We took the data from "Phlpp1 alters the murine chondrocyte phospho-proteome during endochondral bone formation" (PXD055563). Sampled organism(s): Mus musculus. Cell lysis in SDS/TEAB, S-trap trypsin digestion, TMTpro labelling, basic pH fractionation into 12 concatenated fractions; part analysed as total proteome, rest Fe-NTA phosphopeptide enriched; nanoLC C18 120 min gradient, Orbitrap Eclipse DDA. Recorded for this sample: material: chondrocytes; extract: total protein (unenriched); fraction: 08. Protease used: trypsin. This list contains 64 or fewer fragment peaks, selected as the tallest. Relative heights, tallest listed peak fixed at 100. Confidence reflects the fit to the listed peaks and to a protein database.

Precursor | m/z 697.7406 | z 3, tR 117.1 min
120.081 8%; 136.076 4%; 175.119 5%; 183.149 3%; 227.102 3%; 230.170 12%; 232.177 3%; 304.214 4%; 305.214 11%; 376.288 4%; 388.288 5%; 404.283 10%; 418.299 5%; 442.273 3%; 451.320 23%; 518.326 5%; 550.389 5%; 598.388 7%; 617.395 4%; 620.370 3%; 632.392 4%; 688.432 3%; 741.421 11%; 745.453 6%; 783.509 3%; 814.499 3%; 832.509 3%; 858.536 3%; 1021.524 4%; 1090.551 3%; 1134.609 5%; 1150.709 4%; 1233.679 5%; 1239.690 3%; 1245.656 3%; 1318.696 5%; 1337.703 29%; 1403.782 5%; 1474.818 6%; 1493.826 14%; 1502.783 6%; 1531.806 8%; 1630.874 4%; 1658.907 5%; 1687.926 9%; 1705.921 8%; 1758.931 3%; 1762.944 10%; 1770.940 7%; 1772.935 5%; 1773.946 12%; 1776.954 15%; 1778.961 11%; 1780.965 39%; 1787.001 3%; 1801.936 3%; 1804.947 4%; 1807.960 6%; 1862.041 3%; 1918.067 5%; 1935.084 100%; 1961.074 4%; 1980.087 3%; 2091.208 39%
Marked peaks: 2091.208 p, 451.320 y1, 1493.826 b13, 305.214 cleaved tag, 404.283 b1, 1687.926 y14, 120.081 immonium F, 598.388 y2, 1474.818 y12, 745.453 b5, 1134.609 y8, 1403.782 y11, 518.326 b2, 1233.679 y9, 376.288 a1, 617.395 b3, 1021.524 y7, 858.536 b6, 688.432 b4
Top hit: [TMTpro]-VNVAGLVLAGSADFK[TMTpro] + a sodium ion in place of a proton (+21.982 Da) (site open), 0.90
Protein: Eukaryotic peptide chain release factor subunit 1 (Etf1, Q8BWY3) | Measured neutral mass: 2090.200 Da